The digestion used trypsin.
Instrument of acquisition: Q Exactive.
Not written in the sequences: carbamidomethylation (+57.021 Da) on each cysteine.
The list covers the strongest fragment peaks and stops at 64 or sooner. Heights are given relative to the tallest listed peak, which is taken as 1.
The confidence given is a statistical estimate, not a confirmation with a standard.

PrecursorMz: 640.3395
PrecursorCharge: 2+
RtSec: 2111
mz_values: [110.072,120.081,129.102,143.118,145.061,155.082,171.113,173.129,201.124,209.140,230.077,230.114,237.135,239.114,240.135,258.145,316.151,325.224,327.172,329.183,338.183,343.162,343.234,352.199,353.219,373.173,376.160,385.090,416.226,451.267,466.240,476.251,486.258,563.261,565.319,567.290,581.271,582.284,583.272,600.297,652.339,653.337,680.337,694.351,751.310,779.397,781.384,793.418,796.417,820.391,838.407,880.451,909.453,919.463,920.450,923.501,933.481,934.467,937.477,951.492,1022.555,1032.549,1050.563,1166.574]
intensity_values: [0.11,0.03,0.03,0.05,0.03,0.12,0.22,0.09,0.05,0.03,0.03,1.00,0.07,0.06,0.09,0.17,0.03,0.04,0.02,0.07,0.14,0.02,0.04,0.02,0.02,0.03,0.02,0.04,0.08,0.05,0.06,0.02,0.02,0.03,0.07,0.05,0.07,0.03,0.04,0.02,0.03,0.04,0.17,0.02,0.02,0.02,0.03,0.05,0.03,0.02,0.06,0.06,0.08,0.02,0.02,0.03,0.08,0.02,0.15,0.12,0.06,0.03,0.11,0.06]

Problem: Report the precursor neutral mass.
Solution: Neutral mass = 2 × (m/z − 1.00728) = 1278.664 Da.

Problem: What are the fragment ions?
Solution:
  110.072 Imm-H
  143.118 a(2)
  145.061 internal GS
  155.082 internal PG
  171.113 b(2)
  173.129 internal SL-CO
  201.124 internal SL
  209.140 internal HV-CO
  230.077 internal DN
  230.114 y(3)
  237.135 internal HV
  239.114 internal TH
  240.135 b(3)-H2O
  258.145 b(3)
  316.151 internal SLD
  329.183 y(4)
  338.183 internal THV
  343.162 internal LDN
  352.199 internal ITH
  353.219 b(4)-H2O
  373.173 internal GSLD
  451.267 internal ITHV
  466.240 y(5)
  476.251 b(9)^2+
  486.258 b(5)
  567.290 y(6)
  582.284 b(6)-H2O
  583.272 b(6)-NH3
  600.297 b(6)
  796.417 b(8)-H2O
  909.453 y(9)
  923.501 a(9)
  933.481 b(9)-H2O
  934.467 b(9)-NH3
  951.492 b(9)
  1032.549 b(10)-H2O
  1050.563 b(10)
  1166.574 y(12)

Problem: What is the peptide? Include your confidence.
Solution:
1) IGSLDNITHVPGG | 99%